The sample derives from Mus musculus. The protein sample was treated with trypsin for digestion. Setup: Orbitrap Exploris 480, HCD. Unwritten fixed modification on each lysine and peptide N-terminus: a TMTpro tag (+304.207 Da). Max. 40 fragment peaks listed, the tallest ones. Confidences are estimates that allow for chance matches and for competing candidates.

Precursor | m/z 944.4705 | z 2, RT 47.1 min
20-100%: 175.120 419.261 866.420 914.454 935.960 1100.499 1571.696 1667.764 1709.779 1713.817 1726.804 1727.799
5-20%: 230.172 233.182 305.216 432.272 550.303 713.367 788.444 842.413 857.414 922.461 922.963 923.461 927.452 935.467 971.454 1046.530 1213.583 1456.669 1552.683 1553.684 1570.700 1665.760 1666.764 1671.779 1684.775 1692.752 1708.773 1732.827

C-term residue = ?
It is arginine (R).

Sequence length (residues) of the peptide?
Its length is 12 residues.

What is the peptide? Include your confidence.
NMYEEEINETRR
Certainty: 99%

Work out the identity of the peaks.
{"y1": 175.120, "y3": 432.272, "y6": 788.444, "y8": 1046.530, "b1": 419.261, "b2": 550.303, "b3": 713.367, "b4": 842.413, "b5": 971.454, "b6": 1100.499, "b7": 1213.583, "b9": 1456.669, "b11": 1713.817, "b11²⁺": 857.414, "parent-H2O²⁺": 935.467, "parent-NH3²⁺": 935.960, "intact tag": 305.216}

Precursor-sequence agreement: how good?
The mass error is +7.8 ppm, as the calculated m/z is 944.4631.

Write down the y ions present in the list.
y1, y3, y6 and y8.

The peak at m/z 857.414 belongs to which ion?
The ion observed at m/z 857.414 is b11²⁺. It represents the first 11 residues (NMYEEEINETR), charge 2+.